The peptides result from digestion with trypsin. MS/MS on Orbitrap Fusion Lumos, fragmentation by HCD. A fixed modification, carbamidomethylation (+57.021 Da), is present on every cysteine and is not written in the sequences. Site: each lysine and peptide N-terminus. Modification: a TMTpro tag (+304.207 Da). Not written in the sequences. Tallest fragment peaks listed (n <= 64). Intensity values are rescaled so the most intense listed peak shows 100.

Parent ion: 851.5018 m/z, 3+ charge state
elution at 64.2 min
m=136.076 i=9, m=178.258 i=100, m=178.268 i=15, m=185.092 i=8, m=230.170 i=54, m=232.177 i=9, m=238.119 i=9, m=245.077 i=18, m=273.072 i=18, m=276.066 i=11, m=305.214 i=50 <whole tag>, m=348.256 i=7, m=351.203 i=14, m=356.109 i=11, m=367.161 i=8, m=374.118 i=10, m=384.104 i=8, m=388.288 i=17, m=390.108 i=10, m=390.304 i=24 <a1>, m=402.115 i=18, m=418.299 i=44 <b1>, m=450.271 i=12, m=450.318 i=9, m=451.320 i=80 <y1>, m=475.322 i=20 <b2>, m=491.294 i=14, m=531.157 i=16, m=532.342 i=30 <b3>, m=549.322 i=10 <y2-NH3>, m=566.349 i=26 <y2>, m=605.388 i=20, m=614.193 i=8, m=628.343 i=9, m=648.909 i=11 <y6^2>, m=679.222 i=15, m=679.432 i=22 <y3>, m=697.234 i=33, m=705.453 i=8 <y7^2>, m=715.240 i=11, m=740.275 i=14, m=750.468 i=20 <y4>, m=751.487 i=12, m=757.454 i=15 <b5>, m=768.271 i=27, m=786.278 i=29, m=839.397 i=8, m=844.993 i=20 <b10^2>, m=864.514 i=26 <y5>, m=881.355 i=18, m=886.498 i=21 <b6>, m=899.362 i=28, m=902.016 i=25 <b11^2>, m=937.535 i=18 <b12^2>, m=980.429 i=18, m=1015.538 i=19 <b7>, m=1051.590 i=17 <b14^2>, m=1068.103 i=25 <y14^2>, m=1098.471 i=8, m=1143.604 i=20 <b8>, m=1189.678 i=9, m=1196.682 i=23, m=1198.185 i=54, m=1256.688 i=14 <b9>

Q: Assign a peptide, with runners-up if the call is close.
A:
- LGGPQEEQIKNAIDK	high, 99%

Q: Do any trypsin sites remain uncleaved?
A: The missed-cleavage count is 1, with no cut after K10.

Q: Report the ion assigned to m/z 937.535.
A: Ion b12^2 is the peak at m/z 937.535: the first 12 residues (LGGPQEEQIKNA), charge 2+.

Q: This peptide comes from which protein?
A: Transaldolase (Taldo1, Q93092), residues 72 to 86.